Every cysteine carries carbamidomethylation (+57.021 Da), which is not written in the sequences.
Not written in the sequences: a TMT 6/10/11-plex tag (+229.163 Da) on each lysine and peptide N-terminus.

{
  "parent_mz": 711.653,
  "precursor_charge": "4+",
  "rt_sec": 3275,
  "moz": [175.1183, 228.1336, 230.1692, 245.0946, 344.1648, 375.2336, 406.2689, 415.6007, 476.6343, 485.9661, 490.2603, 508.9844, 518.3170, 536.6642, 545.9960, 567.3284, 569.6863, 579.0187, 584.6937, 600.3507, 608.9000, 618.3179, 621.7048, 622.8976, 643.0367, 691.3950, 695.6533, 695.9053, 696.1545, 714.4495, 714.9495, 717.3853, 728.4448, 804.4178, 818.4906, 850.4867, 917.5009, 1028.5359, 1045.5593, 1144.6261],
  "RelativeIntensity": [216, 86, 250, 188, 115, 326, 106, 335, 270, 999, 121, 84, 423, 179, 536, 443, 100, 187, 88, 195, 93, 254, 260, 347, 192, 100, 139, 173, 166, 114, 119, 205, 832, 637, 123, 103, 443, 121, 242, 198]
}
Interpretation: KGNKEPNPM[Oxidation]VQLSVQDVTR
Confidence in the match: 0.99
Elemental formula: C114[13C]12H214N31[15N]3O37S
Share of listed intensity explained: 77%
Cleavages seen: 12 of 18
Taxon: Mus musculus
Precursor neutral mass: 2842.583 Da
Residues the ladder does not order: K1-E5, P6-N7, V17-T18
Labelled peaks:
175.1183,y1
228.1336,internal-VQ
230.1692,cleaved tag
245.0946,internal-PM[Oxidation]
344.1648,internal-PM[Oxidation]V
375.2336,y3
415.6007,b5³⁺
485.9661,b7³⁺
490.2603,y4
518.3170,b8³⁺
567.3284,b9³⁺
600.3507,b10³⁺
618.3179,y5
622.8976,b5²⁺
643.0367,b11³⁺
695.6533,precursor-CH4SO⁴⁺
695.9053,precursor-CH4SO⁴⁺ M+1
696.1545,precursor-CH4SO⁴⁺ M+2
717.3853,y6
728.4448,b7²⁺
804.4178,y7
850.4867,b9²⁺
917.5009,y8
1028.5359,y9-NH3
1045.5593,y9
1144.6261,y10

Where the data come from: The sample analysed here came from Mus musculus. The sample: material: CD4+ T cell blasts; extract: streptavidin affinity purification; mixed: p110δ-AviTag vs control pull-down, unstimulated vs TCR-stimulated. Peptides were produced with trypsin as the protease. Spectra were recorded on Q Exactive Plus using HCD fragmentation.